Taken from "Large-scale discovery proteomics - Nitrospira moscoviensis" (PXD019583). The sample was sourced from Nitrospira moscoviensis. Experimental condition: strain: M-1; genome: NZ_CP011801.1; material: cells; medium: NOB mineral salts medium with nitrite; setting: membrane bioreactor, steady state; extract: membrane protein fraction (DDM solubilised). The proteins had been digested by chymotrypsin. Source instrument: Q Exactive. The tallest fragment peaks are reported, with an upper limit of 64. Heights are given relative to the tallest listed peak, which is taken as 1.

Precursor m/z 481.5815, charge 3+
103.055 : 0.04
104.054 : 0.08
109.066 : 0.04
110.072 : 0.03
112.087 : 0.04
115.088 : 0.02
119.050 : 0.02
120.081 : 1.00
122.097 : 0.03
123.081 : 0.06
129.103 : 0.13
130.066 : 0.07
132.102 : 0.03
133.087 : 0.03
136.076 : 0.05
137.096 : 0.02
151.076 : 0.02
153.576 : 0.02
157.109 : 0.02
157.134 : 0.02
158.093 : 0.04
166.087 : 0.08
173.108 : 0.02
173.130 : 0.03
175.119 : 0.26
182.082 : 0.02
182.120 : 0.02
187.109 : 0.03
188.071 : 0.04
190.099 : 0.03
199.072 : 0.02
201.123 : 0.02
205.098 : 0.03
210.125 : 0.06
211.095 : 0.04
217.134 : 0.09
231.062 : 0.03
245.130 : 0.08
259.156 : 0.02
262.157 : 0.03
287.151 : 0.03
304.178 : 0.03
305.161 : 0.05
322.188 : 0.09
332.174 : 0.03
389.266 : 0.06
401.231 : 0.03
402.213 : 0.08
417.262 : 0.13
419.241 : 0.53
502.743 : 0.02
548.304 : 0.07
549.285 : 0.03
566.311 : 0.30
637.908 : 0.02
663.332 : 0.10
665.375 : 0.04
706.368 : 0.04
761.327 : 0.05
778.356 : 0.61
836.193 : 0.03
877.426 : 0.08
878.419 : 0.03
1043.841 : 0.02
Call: RFLMDDVFPFR
Match confidence: very high, 99%
Formula: C68H99N17O16S; Monoisotopic mass: 1441.7176 Da; Mass error: +3.5 ppm; Protein's organism: Nitrospira moscoviensis; Neutral mass: 1441.723 Da
Labelled peaks: 104.054 (imm. M) | 112.087 (imm. R-NH3) | 120.081 (imm. F) | 157.109 (y1-H2O) | 158.093 (y1-NH3) | 175.119 (y1) | 210.125 (y3^2) | 217.134 (int(FP-CO)) | 231.062 (int(DD)) | 245.130 (int(FP)) | 287.151 (b2-NH3) | 304.178 (b2) | 305.161 (y2-NH3) | 322.188 (y2) | 389.266 (a3) | 401.231 (y3-H2O) | 402.213 (y3-NH3) | 417.262 (b3) | 419.241 (y3) | 548.304 (b4) | 549.285 (y4-NH3) | 566.311 (y4) | 663.332 (b5) | 665.375 (y5) | 761.327 (b6-NH3) | 778.356 (b6) | 877.426 (b7)